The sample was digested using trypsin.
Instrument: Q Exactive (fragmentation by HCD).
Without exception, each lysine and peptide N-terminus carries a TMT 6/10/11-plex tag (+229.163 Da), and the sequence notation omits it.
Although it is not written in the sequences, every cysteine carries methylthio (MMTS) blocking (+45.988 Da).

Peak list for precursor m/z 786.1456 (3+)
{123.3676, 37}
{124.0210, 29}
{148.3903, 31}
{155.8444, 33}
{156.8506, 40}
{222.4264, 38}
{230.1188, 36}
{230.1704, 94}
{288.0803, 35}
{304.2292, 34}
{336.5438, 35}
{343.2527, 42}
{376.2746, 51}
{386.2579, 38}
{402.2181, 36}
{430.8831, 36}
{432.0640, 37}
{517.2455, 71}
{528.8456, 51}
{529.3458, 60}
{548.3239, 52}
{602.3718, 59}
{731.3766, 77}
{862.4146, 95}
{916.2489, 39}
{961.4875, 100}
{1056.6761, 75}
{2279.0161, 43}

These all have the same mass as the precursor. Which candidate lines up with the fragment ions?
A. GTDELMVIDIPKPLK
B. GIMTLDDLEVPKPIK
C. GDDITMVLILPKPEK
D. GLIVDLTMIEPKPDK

C, namely GDDITMVLILPKPEK.

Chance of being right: 99%
Labelled peaks:
- cleaved tag, 230.17
- y1, 376.27
- b2, 402.22
- b3, 517.25
- y5++, 528.85
- y5++ isotope, 529.35
- y3, 602.37
- b5, 731.38
- b6, 862.41
- b7, 961.49
- y5, 1056.68